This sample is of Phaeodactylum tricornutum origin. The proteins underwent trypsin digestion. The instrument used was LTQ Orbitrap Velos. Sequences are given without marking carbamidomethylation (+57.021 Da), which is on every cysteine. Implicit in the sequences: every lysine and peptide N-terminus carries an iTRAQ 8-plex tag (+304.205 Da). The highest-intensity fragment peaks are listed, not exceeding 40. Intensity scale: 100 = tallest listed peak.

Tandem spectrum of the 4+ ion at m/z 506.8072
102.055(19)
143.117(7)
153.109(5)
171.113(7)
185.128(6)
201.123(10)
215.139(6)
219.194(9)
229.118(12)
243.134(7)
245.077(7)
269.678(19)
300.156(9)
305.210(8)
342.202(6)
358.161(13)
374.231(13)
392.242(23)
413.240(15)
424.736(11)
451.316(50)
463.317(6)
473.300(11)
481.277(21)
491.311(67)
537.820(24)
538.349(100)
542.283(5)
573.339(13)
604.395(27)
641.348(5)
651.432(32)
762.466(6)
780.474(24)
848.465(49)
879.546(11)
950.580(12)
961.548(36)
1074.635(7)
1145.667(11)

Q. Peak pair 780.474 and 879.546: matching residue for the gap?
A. Delta = 99.072; match: valine (V) (residue mass 99.068).

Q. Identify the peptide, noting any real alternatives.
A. SVLEDIIAVEISK (confidence 99%)

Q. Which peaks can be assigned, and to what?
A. 451.316 -> y1, 538.349 -> y2, 269.678 -> y2++, 651.432 -> y3, 780.474 -> y4, 879.546 -> y5, 950.580 -> y6, 392.242 -> b1, 491.311 -> b2, 604.395 -> b3, 848.465 -> b5, 961.548 -> b6, 1074.635 -> b7, 1145.667 -> b8, 762.466 -> y4-H2O, 473.300 -> b2-H2O, 463.317 -> a2, 143.117 -> internal AV-CO, 171.113 -> internal AV, 185.128 -> internal IA, 201.123 -> internal IS, 215.139 -> internal LE-CO, 229.118 -> internal DI, 243.134 -> internal LE, 245.077 -> internal ED, 300.156 -> internal AVE, 342.202 -> internal VLE, 358.161 -> internal LED, 413.240 -> internal DIIA, 102.055 -> immonium E, 305.210 -> tag ion

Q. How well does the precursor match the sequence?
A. Calculated m/z: 506.8079; error: -1.4 ppm.

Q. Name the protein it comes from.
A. RNA helicase (PHATRDRAFT_27821, B7G0R3), residues 388 to 400.

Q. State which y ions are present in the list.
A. y1, y2, y3, y4, y5 and y6.